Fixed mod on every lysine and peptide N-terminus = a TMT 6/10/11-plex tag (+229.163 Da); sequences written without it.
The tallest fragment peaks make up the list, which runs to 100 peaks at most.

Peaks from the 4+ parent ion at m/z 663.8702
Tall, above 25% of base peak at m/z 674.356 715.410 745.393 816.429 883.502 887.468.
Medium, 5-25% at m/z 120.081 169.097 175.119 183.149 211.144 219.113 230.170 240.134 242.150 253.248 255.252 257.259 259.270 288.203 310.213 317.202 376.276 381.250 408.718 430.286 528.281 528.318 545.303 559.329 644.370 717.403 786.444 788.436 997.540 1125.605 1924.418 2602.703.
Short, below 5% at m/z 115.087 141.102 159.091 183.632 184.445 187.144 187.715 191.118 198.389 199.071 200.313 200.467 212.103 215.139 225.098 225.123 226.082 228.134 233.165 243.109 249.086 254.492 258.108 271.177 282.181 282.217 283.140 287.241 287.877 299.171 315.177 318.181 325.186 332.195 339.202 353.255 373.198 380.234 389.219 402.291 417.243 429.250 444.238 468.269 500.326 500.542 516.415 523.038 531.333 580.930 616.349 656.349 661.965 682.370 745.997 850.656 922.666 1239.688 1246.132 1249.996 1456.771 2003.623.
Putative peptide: SLEDAAAPLVAFLQNPAAVQELR (firm)
Elemental formula: C116[13C]4H195N30[15N]O36; Precursor error: +1.2 ppm; Intensity explained: 78%; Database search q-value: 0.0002; Source protein: Eukaryotic translation initiation factor 3 subunit E (KIW84_062664, A0A9D4W7U7); Residues: 84-106; Neutral mass: 2651.452 Da; Order not shown by the fragments: P8-L13
Ion assignments: 120.081 imm. F, 141.102 internal AP-28, 169.097 internal AP, 175.119 y(1), 183.149 internal PL-28, 191.118 internal AF-28, 211.144 internal PL, 212.103 internal NP, 219.113 internal AF, 228.134 internal VQ, 230.170 cleaved tag, 240.134 internal AAP, 242.150 internal LQ, 243.109 internal QN, 258.108 internal QE, 271.177 y(2)-17, 282.181 internal APL, 283.140 internal NPA, 288.203 y(2), 299.171 internal AVQ, 310.213 internal PLV, 317.202 b(1), 318.181 internal VAF, 332.195 internal AFL, 339.202 internal PAAV, 381.250 internal APLV, 389.219 internal FLQ, 402.291 a(2), 417.243 y(3), 430.286 b(2), 528.281 y(4)-17, 528.318 internal PLVAF, 531.333 a(3), 545.303 y(4), 559.329 b(3), 644.370 y(5), 656.349 b(4)-18, 674.356 b(4), 715.410 y(6), 745.393 b(5), 786.444 y(7), 788.436 a(6), 816.429 b(6), 883.502 y(8), 887.468 b(7), 997.540 y(9), 1125.605 y(10)

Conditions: Organism: Lathyrus oleraceus subsp. oleraceus. Cleaved with trypsin. Recorded on Q Exactive.